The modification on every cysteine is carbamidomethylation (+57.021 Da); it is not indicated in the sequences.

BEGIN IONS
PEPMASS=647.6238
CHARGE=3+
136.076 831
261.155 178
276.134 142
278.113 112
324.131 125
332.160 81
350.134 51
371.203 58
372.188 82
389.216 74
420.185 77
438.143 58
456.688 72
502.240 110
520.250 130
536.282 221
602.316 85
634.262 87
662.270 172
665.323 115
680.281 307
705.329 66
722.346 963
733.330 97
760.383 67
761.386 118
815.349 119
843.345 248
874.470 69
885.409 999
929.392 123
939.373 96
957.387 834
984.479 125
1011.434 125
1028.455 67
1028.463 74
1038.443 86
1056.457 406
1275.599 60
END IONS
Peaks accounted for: y2 at 261.155, y3 at 389.216, y4 at 536.282, y5 at 665.323, y6 at 722.346, y7 at 885.409, y8 at 984.479, b3 at 324.131, b5 at 520.250, b6 at 680.281, b7 at 843.345, b8 at 957.387, b9 at 1056.457, y3-18 at 371.203, y3-17 at 372.188, b5-18 at 502.240, b6-18 at 662.270, b8-18 at 939.373, b9-18 at 1038.443, a7 at 815.349, a8 at 929.392, a9 at 1028.463, internal FQ at 276.134, internal YN at 278.113, internal YGE at 350.134, internal CYN at 438.143, internal PVCYN at 634.262, internal PVCYNV at 733.330, imm(Y) at 136.076
Ranking:
1. EGHPVCYNVYGEFQNK (confident)
Modifications: only the fixed ones; Molecular formula: C86H121N23O27S; Calculated monoisotopic mass: 1939.8523 Da; Mass error: -1.4 ppm; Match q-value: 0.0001

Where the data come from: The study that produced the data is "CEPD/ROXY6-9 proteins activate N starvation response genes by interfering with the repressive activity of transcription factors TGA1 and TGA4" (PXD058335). The sample was prepared from Arabidopsis thaliana. The sample: strain: Col-0; material: root; treatment: biotin 150 µM, 1 h; extract: streptavidin pull-down of biotinylated proteins. Proteins were proteolysed with trypsin. Mass spectrometer: Q Exactive HF. Note that fragments of known charge are reported as if singly charged.